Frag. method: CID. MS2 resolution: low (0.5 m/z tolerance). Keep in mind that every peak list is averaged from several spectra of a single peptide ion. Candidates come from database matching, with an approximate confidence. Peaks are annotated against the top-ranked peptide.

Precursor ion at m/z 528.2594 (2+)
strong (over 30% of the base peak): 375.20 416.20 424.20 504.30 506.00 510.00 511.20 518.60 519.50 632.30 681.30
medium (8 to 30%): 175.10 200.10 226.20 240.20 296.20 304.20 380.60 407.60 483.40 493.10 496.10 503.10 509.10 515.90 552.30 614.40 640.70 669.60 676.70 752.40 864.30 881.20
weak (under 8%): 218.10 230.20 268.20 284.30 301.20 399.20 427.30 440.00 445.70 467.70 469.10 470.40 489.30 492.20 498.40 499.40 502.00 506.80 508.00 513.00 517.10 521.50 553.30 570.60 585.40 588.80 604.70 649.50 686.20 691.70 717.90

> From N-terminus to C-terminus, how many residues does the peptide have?
9 residues.

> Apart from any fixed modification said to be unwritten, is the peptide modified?
Yes, as follows: cyclisation to pyroglutamate on Q1.

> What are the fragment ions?
175.10 = y1 +R, 304.20 = y2 +E, 375.20 = y3 +A, 504.30 = y4 +E, 632.30 = y5 +Q, 380.60 = y6++ +Q, 416.20 = y7++ +A, 296.20 = b3 +Q(pyro)IA, 424.20 = b4 +Q, 552.30 = b5 +Q, 681.30 = b6 +E, 752.40 = b7 +A, 864.30 = b8-NH3, 268.20 = a3, 553.30 = b5 isotope

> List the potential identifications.
Q(pyro)IAQQEAER
How sure: 99%

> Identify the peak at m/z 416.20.
The ion observed at m/z 416.20 is y7++. It represents the last 7 residues (AQQEAER), charge 2+.

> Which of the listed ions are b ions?
b3, b4, b5, b6 and b7.

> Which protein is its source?
Prohibitin-1 (phb1, Q9P7H3), residues 186 to 194.